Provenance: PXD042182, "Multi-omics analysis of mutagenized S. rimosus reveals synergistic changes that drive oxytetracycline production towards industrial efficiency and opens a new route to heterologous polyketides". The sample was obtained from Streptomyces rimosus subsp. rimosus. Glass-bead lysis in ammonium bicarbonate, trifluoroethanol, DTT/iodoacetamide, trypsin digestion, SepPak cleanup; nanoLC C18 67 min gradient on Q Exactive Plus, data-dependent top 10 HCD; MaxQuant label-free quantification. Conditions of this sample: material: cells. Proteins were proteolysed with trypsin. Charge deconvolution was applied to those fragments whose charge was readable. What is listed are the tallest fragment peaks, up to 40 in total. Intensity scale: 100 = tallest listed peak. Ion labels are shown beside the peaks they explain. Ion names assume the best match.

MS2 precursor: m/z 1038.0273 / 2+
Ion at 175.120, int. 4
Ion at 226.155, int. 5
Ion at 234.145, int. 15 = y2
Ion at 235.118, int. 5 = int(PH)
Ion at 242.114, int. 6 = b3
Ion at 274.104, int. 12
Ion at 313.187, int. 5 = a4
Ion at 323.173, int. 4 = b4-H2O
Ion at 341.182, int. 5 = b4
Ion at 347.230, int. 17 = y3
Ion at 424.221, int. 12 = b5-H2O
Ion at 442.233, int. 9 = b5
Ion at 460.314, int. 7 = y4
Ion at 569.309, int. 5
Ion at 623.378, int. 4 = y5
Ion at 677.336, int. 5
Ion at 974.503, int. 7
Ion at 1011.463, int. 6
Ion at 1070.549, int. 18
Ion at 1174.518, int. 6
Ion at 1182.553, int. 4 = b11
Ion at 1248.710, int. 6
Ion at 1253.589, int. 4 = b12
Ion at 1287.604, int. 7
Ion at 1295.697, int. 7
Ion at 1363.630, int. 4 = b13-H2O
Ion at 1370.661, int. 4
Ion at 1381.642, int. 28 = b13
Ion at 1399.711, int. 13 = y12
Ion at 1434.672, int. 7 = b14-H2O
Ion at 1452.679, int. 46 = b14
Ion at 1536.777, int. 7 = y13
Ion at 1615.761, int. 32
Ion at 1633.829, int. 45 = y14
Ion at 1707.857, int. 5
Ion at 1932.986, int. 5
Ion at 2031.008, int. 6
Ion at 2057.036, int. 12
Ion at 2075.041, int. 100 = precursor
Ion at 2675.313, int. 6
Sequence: PGSVTPHTEFEAQAYILSK
Match confidence: 99%
Molecular formula: C94H143N23O30
Share of listed intensity explained: 69%
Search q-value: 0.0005
Source protein: Elongation factor Tu (tuf2, A0ABY3Z539)
Residues: 299-317
Species: Streptomyces rimosus
Measured neutral mass: 2074.040 Da